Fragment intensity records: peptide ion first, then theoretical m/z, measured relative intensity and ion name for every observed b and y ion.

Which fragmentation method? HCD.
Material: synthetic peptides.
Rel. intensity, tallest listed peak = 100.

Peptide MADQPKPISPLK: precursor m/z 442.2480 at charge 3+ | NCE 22
147.113 <4> [y1], 203.085 <5> [b2], 327.713 <3> [y6++]
336.163 <1> [b6++], 357.250 <2> [y3], 440.287 <4> [y8++]
444.282 <1> [y4], 446.170 <1> [b4], 504.316 <2> [y9++]
561.830 <28> [y10++], 597.348 <100> [y11++], 654.419 <10> [y6]
879.566 <4> [y8]

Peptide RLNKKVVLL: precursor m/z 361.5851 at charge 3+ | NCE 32
132.102 <100> [y1], 245.186 <12> [y2], 270.192 <17> [b2]
320.716 <57> [b5++], 370.250 <77> [b6++], 384.235 <20> [b3]
419.785 <72> [b7++], 476.327 <25> [b8++], 512.330 <51> [b4]
640.425 <47> [b5], 739.494 <30> [b6], 838.562 <8> [b7]

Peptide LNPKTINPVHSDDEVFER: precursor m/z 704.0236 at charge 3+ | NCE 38
175.119 <48> [y1], 226.119 <3> [y3++], 228.134 <38> [b2]
304.162 <7> [y2], 451.230 <13> [y3], 550.298 <20> [y4]
554.330 <27> [b5], 567.247 <54> [y9++], 616.781 <2> [y10++]
665.307 <22> [y11++], 679.341 <50> [y5], 722.329 <14> [y12++]
781.457 <20> [b7], 794.368 <40> [y6], 829.394 <14> [y14++]
893.442 <9> [y15++], 909.395 <28> [y7], 941.968 <3> [y16++]
996.427 <100> [y8], 1133.486 <78> [y9], 1232.554 <11> [y10]
1329.607 <40> [y11], 1443.650 <10> [y12]

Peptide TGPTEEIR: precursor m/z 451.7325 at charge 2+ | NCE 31
159.076 <18> [b2], 175.119 <15> [y1], 256.129 <4> [b3]
288.203 <25> [y2], 372.698 <93> [y6++], 401.209 <7> [y7++]
417.246 <22> [y3], 546.288 <51> [y4], 647.336 <100> [y5]
744.389 <49> [y6], 801.410 <23> [y7]